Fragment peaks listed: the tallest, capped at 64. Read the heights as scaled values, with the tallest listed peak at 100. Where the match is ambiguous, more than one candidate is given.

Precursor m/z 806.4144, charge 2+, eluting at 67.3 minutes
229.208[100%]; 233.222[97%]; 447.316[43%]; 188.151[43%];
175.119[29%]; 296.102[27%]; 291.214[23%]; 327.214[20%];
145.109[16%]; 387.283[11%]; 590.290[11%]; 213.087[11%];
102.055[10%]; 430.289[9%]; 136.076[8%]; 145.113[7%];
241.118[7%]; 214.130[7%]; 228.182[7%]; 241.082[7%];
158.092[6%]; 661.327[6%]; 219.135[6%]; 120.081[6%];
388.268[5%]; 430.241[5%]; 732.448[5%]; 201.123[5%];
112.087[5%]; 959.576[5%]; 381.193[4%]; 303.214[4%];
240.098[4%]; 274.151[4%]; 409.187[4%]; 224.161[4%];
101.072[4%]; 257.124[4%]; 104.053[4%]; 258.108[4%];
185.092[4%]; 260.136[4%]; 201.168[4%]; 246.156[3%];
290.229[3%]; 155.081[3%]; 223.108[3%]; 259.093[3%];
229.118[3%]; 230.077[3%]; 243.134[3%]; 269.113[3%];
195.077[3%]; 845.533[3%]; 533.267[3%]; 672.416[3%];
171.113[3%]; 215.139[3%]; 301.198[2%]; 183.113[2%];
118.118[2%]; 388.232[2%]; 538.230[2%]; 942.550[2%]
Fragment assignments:
ion	m/z
y1 +R	175.12
y2 +K[+144.1021]	447.32
y5 +GID	732.45
y6 +L	845.53
y7 +N	959.58
b1 +[+144.1021]-C[+47.9847]	296.10
b2 +L	409.19
b3 +E	538.23
y1-NH3	158.09
y2-NH3	430.29
y7-NH3	942.55
a2	381.19
Imm-E	102.06
Imm-R-NH3	112.09
whole tag	145.11
Sequence: [+144.1021]-C[+47.9847]LEDNLGIDK[+144.1021]R - probable
Molecular formula: C60[13C]6H114N18[15N]2O24S | Calculated mass: 1610.8178 Da | Error: -2.2 ppm | Cleavages seen: 8 of 10 | Measured neutral mass: 1610.814 Da

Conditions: Sample organism: Mus musculus. Sample details: strain: 129S1 background; material: striatal synaptosomes; itraq channels: wild type and Igf2 enhancer knockout striatum pools. Proteins were subjected to digestion with trypsin. The measurements were made on Q Exactive.